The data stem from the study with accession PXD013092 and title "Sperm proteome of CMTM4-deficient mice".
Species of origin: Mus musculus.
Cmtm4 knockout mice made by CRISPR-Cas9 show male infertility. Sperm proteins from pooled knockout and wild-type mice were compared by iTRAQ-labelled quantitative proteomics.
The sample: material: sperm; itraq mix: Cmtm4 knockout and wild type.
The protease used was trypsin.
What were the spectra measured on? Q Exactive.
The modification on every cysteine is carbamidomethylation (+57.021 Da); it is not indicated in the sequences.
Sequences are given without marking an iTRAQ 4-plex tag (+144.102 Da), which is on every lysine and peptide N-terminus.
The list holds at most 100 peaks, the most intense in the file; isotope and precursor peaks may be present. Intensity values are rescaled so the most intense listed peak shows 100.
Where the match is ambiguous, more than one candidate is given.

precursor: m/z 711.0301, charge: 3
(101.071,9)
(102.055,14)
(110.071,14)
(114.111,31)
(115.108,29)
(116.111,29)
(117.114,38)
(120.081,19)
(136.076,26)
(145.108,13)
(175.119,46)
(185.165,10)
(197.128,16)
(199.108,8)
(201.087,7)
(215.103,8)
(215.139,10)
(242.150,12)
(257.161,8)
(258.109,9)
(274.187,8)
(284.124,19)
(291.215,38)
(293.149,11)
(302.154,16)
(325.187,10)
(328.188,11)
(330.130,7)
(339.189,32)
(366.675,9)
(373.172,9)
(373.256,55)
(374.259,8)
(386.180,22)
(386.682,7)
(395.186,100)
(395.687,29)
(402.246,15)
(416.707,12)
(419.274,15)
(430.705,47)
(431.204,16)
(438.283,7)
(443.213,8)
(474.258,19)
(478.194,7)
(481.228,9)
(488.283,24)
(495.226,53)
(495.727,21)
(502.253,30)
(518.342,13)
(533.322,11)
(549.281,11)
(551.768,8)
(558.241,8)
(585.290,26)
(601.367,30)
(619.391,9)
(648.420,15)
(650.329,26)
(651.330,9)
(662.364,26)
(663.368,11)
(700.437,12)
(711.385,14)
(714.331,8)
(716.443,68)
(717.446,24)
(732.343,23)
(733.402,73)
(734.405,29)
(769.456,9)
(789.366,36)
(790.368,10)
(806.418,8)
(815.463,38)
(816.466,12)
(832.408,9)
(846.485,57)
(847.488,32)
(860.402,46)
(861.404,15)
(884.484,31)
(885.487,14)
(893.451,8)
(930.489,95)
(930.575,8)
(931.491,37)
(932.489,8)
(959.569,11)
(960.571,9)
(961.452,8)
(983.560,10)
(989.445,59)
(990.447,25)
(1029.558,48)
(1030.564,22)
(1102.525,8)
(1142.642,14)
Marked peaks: 395.186: b6(2+), 930.489: y8, 989.445: b8, 373.256: y3, 495.226: b8(2+), 1029.558: y9, 430.705: b7(2+), 860.402: b7, 175.119: y1, 117.114: tag reporter, 815.463: y7, 931.491: y8 isotope, 789.366: b6, 339.189: b2, 114.111: tag reporter, 502.253: b3, 601.367: y5, 116.111: tag reporter, 115.108: tag reporter, 395.687: b6(2+) isotope, 585.290: b4-H2O, 136.076: immonium Y, 990.447: b8 isotope, 488.283: y4, 732.343: b5, 1030.564: y9 isotope, 386.180: b6-H2O(2+), 495.727: b8(2+) isotope, 474.258: a3, 302.154: b4(2+), 431.204: b7(2+) isotope, 861.404: b7 isotope, 102.055: immonium E, 1142.642: y10, 110.071: immonium H, 145.108: tag ion, 700.437: y6, 816.466: y7 isotope, 328.188: LVD internal, 293.149: b4-H2O(2+), 790.368: b6 isotope, 366.675: b5(2+), 832.408: a7, 258.109: EGA internal, 1102.525: b9, 714.331: b5-H2O, 257.161: y2-NH3, 551.768: b9(2+), 961.452: a8, 274.187: y2, 932.489: y8 2nd isotope, 443.213: LVDS(fo) internal, 374.259: y3 isotope, 215.103: VD internal, 806.418: y15-H2O(2+), 330.130: VDS(fo) internal, 386.682: b6-H2O(2+) isotope, 201.087: AE internal
Hits:
  GHYTEGAELVDS(fo)VLDVVR, probability 90%
Modified residues: formylation on S12 | Formula: C90[13C]3H147N24[15N]O32 | Theoretical neutral mass: 2130.0715 Da | Matched intensity: 65% | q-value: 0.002 | Residues whose order the peaks leave open: G1-H2